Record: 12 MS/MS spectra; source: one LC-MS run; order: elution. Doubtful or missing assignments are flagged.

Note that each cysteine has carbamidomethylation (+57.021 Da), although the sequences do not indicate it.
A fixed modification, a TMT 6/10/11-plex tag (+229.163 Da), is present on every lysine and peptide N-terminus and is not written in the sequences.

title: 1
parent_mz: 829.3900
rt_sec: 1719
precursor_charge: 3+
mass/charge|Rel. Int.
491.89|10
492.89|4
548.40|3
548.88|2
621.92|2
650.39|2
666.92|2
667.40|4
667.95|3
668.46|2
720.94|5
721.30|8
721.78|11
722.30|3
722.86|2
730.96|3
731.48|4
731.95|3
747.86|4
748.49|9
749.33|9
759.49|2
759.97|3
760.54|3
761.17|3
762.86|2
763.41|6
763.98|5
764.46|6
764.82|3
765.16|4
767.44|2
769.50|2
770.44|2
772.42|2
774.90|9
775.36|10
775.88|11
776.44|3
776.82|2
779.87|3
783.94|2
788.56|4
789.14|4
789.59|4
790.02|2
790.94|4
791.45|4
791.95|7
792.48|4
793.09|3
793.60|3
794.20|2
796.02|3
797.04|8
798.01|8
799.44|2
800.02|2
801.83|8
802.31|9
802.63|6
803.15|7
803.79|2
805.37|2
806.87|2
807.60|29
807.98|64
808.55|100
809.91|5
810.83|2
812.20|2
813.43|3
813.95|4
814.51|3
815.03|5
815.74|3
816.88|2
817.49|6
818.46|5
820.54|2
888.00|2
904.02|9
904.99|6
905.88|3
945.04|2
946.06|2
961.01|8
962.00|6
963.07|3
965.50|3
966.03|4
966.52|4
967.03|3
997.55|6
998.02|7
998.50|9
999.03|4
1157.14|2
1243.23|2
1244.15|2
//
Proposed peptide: unknown

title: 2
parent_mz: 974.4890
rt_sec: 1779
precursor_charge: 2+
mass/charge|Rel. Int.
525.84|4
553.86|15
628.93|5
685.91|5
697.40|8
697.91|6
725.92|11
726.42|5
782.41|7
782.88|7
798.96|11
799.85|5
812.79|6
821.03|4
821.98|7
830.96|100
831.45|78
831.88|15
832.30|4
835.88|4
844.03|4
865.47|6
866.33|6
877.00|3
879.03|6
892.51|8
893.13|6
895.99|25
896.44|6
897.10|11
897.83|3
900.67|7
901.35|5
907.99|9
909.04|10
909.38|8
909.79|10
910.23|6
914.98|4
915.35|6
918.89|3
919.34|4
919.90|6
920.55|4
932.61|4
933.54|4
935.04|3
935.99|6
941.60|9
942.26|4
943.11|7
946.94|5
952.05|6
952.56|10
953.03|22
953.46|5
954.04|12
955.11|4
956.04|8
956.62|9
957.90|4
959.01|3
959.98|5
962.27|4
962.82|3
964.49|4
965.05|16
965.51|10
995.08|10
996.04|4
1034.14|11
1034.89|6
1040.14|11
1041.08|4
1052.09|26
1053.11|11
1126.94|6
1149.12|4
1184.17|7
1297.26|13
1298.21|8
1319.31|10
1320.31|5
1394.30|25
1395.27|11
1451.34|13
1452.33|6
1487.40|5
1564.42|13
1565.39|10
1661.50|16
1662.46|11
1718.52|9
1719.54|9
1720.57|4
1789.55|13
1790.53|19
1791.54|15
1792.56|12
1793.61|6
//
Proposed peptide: GPP[Oxidation]GPP[Oxidation]GSSGPP[Oxidation]GPAGATGR
P(correct): 0.85
Fragment ions: y19++ (830.96), b10 (1052.09), y10 (895.99), y16 (1394.30), y11 (953.03), y19 (1661.50), precursor-H2O++ (965.05), b4 (553.86), y15 (1297.26), y18 (1564.42), y17 (1451.34), y19 13C (1662.46), b10 13C (1053.11), y17++ (725.92), y16 13C (1395.27), y12 (1040.14), y9 (798.96), b10-H2O (1034.14), y18 13C (1565.39), b9 (995.08), b13 (1319.31), b8 (907.99), y15 13C (1298.21), y16++ (697.40), y14 (1184.17), y17 13C (1452.33), y10-NH3 (879.03), b13 13C (1320.31), y9 13C (799.85), y8 (685.91), y7 (628.93), b15 (1487.40), b7 (821.03), b11 (1149.12), b9 13C (996.04), y12 13C (1041.08), a4 (525.84), y11-H2O (935.04)

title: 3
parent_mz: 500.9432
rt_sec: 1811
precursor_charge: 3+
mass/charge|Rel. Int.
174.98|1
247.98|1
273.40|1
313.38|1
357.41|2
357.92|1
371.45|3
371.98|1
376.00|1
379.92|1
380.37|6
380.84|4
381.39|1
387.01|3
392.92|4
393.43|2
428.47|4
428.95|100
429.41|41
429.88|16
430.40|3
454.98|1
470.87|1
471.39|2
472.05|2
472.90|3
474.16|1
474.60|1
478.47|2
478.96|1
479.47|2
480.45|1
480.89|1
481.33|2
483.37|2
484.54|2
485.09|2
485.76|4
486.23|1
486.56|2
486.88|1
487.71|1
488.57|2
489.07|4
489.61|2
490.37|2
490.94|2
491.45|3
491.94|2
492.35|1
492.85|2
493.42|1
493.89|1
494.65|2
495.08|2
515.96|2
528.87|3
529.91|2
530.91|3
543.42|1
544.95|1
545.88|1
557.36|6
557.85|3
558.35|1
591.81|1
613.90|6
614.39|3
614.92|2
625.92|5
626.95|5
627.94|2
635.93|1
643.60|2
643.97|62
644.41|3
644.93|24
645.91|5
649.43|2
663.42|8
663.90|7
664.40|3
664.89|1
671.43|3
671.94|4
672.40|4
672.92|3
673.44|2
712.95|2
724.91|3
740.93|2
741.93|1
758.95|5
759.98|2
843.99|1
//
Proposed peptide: CRPVN[Deamidated]QEIVR
P(correct): 0.70
Alternatives: CRPVNQ[Deamidated]EIVR (0.20)
Positional isomers that this scan does not fully resolve.
Fragment ions for the first candidate: b5++ (429.41), b9++ (663.42), y6++ (380.37), b8++ (614.39), b7++ (557.85), y5 (644.41)

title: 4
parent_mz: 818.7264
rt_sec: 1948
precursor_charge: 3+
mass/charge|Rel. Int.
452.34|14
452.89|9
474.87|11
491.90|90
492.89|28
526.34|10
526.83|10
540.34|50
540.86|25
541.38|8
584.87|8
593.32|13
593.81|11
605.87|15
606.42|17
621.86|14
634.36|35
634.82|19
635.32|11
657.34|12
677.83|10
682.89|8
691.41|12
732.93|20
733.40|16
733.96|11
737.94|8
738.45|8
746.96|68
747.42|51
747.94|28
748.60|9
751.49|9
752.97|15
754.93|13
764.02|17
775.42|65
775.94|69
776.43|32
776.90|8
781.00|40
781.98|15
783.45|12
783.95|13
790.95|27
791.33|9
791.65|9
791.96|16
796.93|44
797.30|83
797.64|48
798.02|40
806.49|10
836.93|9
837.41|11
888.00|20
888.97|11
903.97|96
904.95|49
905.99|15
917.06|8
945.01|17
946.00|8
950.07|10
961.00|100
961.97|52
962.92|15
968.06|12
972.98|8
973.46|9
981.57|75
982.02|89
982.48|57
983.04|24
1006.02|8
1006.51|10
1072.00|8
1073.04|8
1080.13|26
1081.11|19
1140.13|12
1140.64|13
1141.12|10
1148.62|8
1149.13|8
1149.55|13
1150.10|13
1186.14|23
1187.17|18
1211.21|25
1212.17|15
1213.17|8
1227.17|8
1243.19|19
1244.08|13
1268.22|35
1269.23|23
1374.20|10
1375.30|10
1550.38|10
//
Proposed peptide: RGPP[Oxidation]GAP[Oxidation]GEMGPQGP[Oxidation]P[Oxidation]GEP[Oxidation]GFR
P(correct): 0.60
Fragment ions: y9 (961.00), y8 (903.97), y4 (491.90), b18++ (982.02), b14++ (775.94), b13++ (746.96), y9 13C (961.97), b9++ (540.34), y8 13C (904.95), b6 or y15++ (781.00), b11 (1268.22), b11++ (634.36), y4 13C (492.89), y7 (790.95), b9 (1080.13), b10 (1211.21), b11 13C (1269.23), y11 (1186.14), b9 13C (1081.11), y12 (1243.19), y11 13C (1187.17), b6-NH3 (764.02), b10 13C (1212.17), y12++ (621.86), y11++ (593.32), y12 13C (1244.08), b21++ (1140.13), y4-NH3 (474.87), y6 (677.83), y13 (1374.20), y13 13C (1375.30), b14 (1550.38), y16++ (836.93), b12++ (682.89), b13-H2O++ (737.94), b17++ (917.06), y20++ (1006.02)

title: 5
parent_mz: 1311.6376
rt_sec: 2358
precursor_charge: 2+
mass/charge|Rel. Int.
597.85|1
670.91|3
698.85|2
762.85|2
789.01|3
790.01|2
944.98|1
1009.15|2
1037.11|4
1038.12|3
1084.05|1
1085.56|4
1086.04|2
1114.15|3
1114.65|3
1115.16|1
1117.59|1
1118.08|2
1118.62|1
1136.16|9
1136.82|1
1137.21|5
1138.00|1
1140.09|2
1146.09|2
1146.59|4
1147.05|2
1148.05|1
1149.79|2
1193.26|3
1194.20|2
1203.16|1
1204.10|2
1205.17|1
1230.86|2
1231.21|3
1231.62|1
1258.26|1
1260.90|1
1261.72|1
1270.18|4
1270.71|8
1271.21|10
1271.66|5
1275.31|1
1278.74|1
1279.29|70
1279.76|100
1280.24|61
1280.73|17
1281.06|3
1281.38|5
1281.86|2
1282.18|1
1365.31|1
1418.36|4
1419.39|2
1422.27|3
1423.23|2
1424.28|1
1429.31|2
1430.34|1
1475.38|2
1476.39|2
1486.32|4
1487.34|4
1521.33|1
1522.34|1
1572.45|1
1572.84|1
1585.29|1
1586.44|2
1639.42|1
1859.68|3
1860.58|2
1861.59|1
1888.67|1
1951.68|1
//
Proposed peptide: TGP[Oxidation]P[Oxidation]GPP[Oxidation]GVVGPQGPTGETGPM[Oxidation]GER
P(correct): 0.20
Alternatives: TGP[Oxidation]P[Oxidation]GPP[Oxidation]GVVGPQGPTGETGP[Oxidation]MGER (0.10)
Positional isomers that this scan does not fully resolve.
Fragment ions for the first candidate: b10 (1136.16), y15 (1486.32), b9 (1037.11), y15 13C (1487.34), b13 (1418.36), b5 (670.91), b18 (1859.68), b9 13C (1038.12), b11 (1193.26), y12 (1204.10), b18 13C (1860.58), b13 13C (1419.39), y12 13C (1205.17)

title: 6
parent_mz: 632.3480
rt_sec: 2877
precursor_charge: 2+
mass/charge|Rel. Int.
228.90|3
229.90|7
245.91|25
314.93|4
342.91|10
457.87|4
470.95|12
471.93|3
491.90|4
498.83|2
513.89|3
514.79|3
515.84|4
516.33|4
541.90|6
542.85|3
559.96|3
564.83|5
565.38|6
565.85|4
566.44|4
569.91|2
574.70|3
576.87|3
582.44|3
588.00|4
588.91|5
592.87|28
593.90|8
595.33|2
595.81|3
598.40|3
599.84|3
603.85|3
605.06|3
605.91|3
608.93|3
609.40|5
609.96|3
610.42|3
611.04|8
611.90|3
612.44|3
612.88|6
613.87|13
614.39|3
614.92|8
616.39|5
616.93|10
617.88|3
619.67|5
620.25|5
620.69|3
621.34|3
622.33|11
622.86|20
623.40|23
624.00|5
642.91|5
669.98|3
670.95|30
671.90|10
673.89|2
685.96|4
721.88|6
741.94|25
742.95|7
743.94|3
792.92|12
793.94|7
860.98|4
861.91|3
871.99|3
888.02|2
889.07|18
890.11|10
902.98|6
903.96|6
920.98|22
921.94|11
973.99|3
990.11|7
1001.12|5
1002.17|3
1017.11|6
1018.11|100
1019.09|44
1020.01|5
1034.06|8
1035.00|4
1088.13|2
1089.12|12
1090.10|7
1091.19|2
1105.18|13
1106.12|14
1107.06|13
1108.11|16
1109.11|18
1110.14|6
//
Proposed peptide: LQAEAFQ[Deamidated]AR
P(correct): 0.95
Fragment ions: b7 (1018.11), b7 13C (1019.09), b4 (670.95), y5 (592.87), b5 (741.94), y2 (245.91), y8 (920.98), precursor-H2O++ (622.86), b6 (889.07), y7 (792.92), b8 (1089.12), b2 (470.95), y8 13C (921.94), b1 (342.91), b4 13C (671.90), b6 13C (890.11), y5 13C (593.90), b5 13C (742.95), y7 13C (793.94), b8 13C (1090.10), y6 (721.88), b3 (541.90), b7-NH3 (1001.12), a1 (314.93), a3 (513.89), b7-NH3 13C (1002.17), b2 13C (471.93), b6-NH3 (871.99), b3 13C (542.85)

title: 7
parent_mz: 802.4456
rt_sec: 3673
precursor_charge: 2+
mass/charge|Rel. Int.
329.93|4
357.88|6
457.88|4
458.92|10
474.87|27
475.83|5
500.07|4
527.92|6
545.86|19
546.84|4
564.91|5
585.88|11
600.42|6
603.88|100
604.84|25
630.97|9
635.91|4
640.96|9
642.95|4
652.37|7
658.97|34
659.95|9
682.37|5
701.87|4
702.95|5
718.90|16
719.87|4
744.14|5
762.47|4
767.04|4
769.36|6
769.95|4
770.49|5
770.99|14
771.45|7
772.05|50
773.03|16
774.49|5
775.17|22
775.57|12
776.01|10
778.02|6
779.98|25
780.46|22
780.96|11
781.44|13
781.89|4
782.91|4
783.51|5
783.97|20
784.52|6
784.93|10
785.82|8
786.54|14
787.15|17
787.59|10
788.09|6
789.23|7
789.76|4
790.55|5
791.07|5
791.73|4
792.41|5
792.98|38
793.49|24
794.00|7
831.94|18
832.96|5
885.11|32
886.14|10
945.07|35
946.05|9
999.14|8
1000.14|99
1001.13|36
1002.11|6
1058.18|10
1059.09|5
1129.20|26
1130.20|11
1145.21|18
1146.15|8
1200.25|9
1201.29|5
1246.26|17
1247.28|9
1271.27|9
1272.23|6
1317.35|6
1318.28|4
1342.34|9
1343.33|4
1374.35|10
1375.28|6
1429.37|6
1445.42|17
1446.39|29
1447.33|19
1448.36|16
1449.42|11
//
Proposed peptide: GATSILIDEAAASR
P(correct): 0.99
Fragment ions: y6 (603.88), b8 (1000.14), b6 (772.05), precursor-H2O++ (792.98), b8 13C (1001.13), y9 (945.07), b5 (658.97), b7 (885.11), y5 (474.87), b9 (1129.20), y6 13C (604.84), b4 (545.86), y11 (1145.21), y8 (831.94), y12 (1246.26), b6 13C (773.03), y7 (718.90), y6-H2O (585.88), b9 13C (1130.20), b3 (458.92), b7 13C (886.14), y10 (1058.18), b12 (1342.34), b11 (1271.27), b5-H2O (640.96), y12 13C (1247.28), y9 13C (946.05), b5 13C (659.95), a5 (630.97), b10 (1200.25), y11 13C (1146.15), b11 13C (1272.23), y13 (1317.35), b13 (1429.37), b4-H2O (527.92), b2 (357.88), y5 13C (475.83), y10 13C (1059.09), a6 (744.14), b10 13C (1201.29), y8 13C (832.96), y7-NH3 (701.87), y7 13C (719.87), b12 13C (1343.33), a2 (329.93), y13 13C (1318.28), y5-NH3 (457.88), b4 13C (546.84)

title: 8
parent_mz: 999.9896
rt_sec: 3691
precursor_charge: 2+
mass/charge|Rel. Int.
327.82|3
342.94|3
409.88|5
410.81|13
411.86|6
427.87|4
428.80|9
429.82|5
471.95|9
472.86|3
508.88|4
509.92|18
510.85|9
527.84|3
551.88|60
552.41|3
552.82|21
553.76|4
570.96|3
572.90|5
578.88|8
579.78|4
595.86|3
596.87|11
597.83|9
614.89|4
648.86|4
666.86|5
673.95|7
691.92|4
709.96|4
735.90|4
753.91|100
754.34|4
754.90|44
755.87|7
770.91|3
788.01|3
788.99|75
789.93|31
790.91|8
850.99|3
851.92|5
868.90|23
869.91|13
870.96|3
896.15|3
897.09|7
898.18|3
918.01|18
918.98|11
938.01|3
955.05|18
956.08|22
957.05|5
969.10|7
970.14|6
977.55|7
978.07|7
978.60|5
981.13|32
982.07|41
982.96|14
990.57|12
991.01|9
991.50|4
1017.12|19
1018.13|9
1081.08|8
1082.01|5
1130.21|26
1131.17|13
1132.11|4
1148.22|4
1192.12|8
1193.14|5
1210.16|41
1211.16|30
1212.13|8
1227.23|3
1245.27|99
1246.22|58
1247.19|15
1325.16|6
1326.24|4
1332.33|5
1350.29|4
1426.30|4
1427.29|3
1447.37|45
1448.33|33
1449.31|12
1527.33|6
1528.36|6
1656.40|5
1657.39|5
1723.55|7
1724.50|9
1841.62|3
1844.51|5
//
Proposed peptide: LETTN[Deamidated]EVIDSDFETR
P(correct): 0.99
Fragment ions: y6 (753.91), b9 (1245.27), b5 (788.99), y4 (551.88), b9 13C (1246.22), b11 (1447.37), y10 (1210.16), y8 (982.07), b11 13C (1448.33), b5 13C (789.93), y10 13C (1211.16), b8 (1130.21), y7 (868.90), b7 (1017.12), b6 (918.01), y8 13C (982.96), b8 13C (1131.17), y7 13C (869.91), precursor-H2O++ (990.57), b6 13C (918.98), b2 (471.95), b13 13C (1724.50), b7 13C (1018.13), y9 (1081.08), y10-H2O (1192.12), b13 (1723.55), b4 (673.95), y13 13C (1528.36), y11 (1325.16), y13 (1527.33), y14 13C (1657.39), y9 13C (1082.01), y14 (1656.40), y7-NH3 (851.92), y5 (666.86), b10 (1332.33), b3 (572.90), y12 (1426.30), y6-H2O (735.90), y5-H2O (648.86), y11 13C (1326.24), b9-H2O (1227.23), b2 13C (472.86), y12 13C (1427.29), b1 (342.94), y7-H2O (850.99)

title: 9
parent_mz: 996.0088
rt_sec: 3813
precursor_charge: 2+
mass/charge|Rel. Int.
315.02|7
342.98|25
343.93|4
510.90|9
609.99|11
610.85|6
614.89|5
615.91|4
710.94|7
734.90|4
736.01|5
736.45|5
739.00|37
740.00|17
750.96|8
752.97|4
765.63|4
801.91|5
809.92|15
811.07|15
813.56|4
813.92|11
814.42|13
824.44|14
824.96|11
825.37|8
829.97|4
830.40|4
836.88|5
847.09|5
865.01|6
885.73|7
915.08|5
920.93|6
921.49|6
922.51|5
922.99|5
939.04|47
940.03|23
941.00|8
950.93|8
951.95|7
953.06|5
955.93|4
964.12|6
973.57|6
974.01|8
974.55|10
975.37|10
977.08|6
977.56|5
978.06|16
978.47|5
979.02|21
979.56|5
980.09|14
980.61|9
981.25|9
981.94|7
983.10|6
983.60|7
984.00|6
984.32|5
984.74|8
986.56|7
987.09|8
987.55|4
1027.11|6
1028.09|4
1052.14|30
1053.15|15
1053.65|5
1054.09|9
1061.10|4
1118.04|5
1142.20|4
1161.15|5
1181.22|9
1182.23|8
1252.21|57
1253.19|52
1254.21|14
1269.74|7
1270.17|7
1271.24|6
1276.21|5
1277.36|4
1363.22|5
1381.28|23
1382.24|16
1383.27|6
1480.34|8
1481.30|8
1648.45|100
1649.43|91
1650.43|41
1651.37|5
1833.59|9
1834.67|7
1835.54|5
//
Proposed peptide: LPAVEPTDQAQ[Deamidated]YLCR
P(correct): 0.95
Fragment ions: y14 (1648.45), y14 13C (1649.43), y10 (1252.21), y10 13C (1253.19), y7 (939.04), b5 (739.00), b8 (1052.14), b1 (342.98), y11 (1381.28), y7 13C (940.03), y5 (740.00), y11 13C (1382.24), y6 (811.07), b8 13C (1053.15), y14++ (824.44), b4 (609.99), b3 (510.90), y12 13C (1481.30), y12 (1480.34), a1 (315.02), y11-H2O (1363.22)

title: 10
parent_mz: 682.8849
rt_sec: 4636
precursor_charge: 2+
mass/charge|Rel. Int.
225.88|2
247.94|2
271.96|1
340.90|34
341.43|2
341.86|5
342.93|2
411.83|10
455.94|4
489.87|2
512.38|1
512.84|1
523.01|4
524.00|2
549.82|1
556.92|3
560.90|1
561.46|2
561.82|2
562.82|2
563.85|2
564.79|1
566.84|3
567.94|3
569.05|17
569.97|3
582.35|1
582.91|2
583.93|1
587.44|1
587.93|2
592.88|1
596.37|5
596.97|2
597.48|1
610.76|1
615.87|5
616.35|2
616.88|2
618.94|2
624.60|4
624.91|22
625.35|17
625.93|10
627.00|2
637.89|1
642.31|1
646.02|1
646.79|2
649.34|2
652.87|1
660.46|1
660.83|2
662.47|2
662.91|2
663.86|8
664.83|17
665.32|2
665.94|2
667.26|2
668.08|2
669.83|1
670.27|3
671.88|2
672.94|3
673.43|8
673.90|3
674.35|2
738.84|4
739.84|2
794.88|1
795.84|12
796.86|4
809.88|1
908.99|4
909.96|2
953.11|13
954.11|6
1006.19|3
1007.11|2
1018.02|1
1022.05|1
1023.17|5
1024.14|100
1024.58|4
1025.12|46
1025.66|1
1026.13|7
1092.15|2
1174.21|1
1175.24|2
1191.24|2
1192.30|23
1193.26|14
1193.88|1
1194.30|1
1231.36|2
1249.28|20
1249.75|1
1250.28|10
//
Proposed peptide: LLLGPN[Deamidated]DAPAGP
P(correct): 0.90
Fragment ions: b8 (1024.14), y4 (340.90), b10 (1192.30), y7-NH3 (624.91), b11 (1249.28), b3 (569.05), b10 13C (1193.26), b7 (953.11), y5 (411.83), precursor-H2O++ (673.43), b7 13C (954.11), b2 (455.94), y8 (738.84), y10 (908.99), b3 13C (569.97), b8-H2O (1006.19), y10 13C (909.96), y8 13C (739.84)

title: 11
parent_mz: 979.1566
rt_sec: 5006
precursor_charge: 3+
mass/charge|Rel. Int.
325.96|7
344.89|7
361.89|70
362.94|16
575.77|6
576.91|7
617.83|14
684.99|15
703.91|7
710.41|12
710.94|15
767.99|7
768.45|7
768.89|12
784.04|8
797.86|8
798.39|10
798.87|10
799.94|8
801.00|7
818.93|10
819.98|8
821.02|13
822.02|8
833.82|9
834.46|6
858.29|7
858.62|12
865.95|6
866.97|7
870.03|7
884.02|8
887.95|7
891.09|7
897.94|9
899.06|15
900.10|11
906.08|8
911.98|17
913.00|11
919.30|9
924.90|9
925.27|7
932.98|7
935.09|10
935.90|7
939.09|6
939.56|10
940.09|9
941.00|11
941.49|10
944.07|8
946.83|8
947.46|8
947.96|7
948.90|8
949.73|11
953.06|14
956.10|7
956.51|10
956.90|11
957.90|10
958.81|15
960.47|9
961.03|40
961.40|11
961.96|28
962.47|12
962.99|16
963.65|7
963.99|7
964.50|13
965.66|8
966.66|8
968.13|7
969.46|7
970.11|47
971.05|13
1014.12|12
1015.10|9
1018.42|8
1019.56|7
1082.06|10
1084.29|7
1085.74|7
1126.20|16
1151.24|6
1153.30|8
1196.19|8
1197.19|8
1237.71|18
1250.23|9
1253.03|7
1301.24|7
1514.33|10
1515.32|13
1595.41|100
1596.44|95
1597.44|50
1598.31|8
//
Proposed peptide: unidentified

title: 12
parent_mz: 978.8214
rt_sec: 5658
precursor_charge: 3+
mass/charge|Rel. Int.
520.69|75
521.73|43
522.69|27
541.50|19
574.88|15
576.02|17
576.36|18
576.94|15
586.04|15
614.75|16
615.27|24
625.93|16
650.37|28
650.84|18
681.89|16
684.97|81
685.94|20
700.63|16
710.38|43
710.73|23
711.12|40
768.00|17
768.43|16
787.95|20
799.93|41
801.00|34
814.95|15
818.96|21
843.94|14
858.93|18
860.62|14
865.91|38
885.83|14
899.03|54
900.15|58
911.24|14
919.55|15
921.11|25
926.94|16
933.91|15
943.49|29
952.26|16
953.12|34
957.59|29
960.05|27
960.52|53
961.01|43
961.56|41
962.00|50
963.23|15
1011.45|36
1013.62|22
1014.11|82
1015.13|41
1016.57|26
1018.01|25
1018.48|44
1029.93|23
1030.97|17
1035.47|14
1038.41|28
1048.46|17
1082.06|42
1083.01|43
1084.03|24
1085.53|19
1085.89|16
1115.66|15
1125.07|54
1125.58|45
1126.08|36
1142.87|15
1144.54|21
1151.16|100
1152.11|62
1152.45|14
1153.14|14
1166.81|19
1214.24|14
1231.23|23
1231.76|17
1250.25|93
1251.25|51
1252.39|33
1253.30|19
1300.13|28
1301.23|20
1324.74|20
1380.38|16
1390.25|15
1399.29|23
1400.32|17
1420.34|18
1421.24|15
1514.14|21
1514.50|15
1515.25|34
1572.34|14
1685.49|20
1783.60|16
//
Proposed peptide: EAFCESEFAVN[Deamidated]GIVHDVDVLGAGIR
P(correct): 0.95
Fragment ions: y11 (1151.16), y12 (1250.25), y10 (1014.11), y7 (684.97), y11 13C (1152.11), b18++ (1125.07), b15++ (960.52), y12 13C (1251.25), b16++ (1018.48), b7 (1082.06), y10 13C (1015.13), y14++ (711.12), b5 (865.91), b6 (953.12), b9 (1300.13), b10 (1399.29), b20++ (1231.23), y7 13C (685.94), b9 13C (1301.23), y14 (1420.34), y11++ (576.02), b10 13C (1400.32), y15++ (768.00), y18++ (926.94), y12++ (625.93), b14 (1783.60), b24++ (1380.38), y6 (586.04), y14 13C (1421.24)

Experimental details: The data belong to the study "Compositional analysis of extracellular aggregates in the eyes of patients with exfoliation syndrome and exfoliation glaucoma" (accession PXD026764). organism=Homo sapiens. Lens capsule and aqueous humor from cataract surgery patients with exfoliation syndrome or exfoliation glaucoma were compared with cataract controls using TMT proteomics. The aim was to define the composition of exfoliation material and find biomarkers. Conditions of this sample: material: lens capsule; fraction: 17% acetonitrile elution step. The digesting enzyme was trypsin. Instrument: Orbitrap Fusion (fragmentation by CID). The fragment scans are low resolution (about ±0.5 m/z).